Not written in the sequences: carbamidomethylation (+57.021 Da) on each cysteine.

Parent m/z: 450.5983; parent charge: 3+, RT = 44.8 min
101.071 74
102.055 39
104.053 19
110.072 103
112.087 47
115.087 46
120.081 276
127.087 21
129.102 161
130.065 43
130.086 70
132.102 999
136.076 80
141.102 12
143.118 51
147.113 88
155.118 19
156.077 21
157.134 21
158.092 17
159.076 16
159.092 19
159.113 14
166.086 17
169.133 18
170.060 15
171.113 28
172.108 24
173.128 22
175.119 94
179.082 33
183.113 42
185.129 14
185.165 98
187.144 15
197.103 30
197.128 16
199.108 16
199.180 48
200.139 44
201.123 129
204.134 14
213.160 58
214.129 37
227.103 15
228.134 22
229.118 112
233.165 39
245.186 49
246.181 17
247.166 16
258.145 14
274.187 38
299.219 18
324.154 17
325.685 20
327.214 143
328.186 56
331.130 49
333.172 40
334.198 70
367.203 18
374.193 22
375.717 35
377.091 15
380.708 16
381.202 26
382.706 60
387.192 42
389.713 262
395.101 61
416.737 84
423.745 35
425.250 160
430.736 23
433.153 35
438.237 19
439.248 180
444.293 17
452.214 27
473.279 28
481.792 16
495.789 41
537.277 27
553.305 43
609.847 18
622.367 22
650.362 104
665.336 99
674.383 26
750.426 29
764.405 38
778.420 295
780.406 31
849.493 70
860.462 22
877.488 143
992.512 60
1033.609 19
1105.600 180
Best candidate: IGRPPEQVLDIL
Probability correct: 99%
Molecular formula: C61H104N16O18 | Calculated monoisotopic mass: 1348.7715 Da | Protein: Arsenate reductase (VSAL_I2385, B6EJT8) | Residues: 105-116 | Residues the ladder does not order: I1-G2, P4-E6
Fragment annotation: 101.07 (Q immonium), 102.06 (E immonium), 112.09 (R-NH3 immonium), 132.10 (y(1)), 143.12 (a(2)), 171.11 (b(2)), 185.17 (VL-CO internal), 199.11 (PE-CO internal), 200.14 (QV-CO internal), 201.12 (LD-CO internal), 213.16 (VL internal), 214.13 (GR internal), 227.10 (PE internal), 228.13 (QV internal), 229.12 (LD internal), 245.19 (y(2)), 299.22 (a(3)), 324.15 (PPE internal), 325.69 (b(6) 2+), 327.21 (b(3)), 328.19 (VLD internal), 380.71 (b(7)-H2O 2+), 381.20 (b(7)-NH3 2+), 389.71 (b(7) 2+), 430.74 (b(8)-NH3 2+), 439.25 (b(8) 2+), 452.21 (PPEQ internal), 495.79 (b(9) 2+), 553.31 (b(10) 2+), 609.85 (b(11) 2+), 622.37 (a(6)), 650.36 (b(6)), 750.43 (a(7)), 778.42 (b(7)), 849.49 (a(8)), 860.46 (b(8)-NH3), 877.49 (b(8)), 1105.60 (b(10))

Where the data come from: In terms of species, the sample is from Aliivibrio salmonicida LFI1238. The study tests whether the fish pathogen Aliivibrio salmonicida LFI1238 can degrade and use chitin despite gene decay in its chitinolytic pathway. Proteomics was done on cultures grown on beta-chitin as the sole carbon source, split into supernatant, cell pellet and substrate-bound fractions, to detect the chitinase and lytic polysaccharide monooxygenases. Experimental condition: strain: LFI1238; medium: minimal medium with 1% beta-chitin as sole carbon source; time: mid-exponential phase. enzyme=trypsin. Precursors were fragmented using HCD; instrument: Q Exactive.